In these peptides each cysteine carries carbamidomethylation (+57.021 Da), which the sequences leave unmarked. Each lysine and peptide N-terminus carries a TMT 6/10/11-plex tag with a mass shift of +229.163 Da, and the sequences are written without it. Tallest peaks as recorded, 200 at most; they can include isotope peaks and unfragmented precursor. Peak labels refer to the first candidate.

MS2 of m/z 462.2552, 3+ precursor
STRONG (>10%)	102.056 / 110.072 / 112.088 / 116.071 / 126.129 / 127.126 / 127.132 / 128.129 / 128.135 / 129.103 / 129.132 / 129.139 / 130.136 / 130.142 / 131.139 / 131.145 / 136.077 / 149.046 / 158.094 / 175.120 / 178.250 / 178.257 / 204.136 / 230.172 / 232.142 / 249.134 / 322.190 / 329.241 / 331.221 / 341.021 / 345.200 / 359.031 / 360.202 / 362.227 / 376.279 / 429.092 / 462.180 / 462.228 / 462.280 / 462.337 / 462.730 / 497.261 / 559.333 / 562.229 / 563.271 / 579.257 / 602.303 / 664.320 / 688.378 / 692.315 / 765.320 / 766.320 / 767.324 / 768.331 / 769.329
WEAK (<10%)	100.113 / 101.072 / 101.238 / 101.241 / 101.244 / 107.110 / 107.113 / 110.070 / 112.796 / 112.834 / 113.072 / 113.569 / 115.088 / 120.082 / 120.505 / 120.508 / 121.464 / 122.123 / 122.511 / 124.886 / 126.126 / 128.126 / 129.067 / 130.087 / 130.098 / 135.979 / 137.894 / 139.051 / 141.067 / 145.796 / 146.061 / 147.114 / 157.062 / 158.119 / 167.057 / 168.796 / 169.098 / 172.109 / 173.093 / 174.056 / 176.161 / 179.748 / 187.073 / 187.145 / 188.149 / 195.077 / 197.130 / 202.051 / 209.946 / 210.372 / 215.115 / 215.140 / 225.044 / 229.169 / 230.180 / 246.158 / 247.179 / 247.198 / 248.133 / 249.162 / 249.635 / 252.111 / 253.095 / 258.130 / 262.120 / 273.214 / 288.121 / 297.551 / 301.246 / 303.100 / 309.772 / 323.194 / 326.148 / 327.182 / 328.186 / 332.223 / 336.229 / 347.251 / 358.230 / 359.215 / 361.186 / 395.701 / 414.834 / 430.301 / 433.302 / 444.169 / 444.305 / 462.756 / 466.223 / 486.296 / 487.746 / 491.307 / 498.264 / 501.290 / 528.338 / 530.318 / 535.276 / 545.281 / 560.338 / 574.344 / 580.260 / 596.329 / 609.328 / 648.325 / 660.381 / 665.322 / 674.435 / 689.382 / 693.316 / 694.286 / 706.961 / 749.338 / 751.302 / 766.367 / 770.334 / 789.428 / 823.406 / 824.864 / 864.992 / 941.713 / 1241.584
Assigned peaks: [(175.120, "y(1) +R"), (246.158, "y(2) +A"), (360.202, "y(3) +N"), (497.261, "y(4) +H"), (249.134, "y(4)++"), (596.329, "y(5) +V"), (331.221, "b(1) +T"), (444.305, "b(2) +I"), (559.333, "b(3) +D"), (688.378, "b(4) +E"), (789.428, "b(5) +T"), (158.094, "y(1)-NH3"), (660.381, "a(4)"), (102.056, "imm. E"), (110.072, "imm. H"), (112.088, "imm. R-NH3"), (230.172, "intact tag"), (126.126, "tag reporter"), (126.129, "tag reporter"), (127.126, "tag reporter"), (127.132, "tag reporter"), (128.126, "tag reporter"), (128.129, "tag reporter"), (128.135, "tag reporter"), (129.132, "tag reporter"), (129.139, "tag reporter"), (130.136, "tag reporter"), (130.142, "tag reporter"), (131.139, "tag reporter"), (131.145, "tag reporter"), (249.635, "y(4)++ M+1"), (332.223, "b(1) M+1"), (498.264, "y(4) M+1"), (560.338, "b(3) M+1"), (689.382, "b(4) M+1")]
Candidate: TIDETVHNAR 0.99
Precursor mass error: +9.3 ppm
Share of listed intensity explained: 37%
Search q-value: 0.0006
Organism: Desulfitobacterium hafniense
Precursor neutral mass: 1383.744 Da
Order not shown by the fragments: none

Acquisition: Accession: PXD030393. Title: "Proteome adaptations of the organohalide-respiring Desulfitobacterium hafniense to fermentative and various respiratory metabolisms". Sample from Desulfitobacterium hafniense DCB-2. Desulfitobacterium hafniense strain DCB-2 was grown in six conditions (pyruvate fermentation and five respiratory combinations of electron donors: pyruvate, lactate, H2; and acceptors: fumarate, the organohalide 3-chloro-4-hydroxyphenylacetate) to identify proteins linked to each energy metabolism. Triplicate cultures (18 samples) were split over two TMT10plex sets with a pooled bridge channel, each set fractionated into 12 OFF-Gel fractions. Conditions of this sample: strain: DCB-2; material: cells; extract: OFF-Gel peptide fraction; fraction: 01. enzyme=trypsin. Run on Orbitrap Fusion Lumos, fragmented with HCD.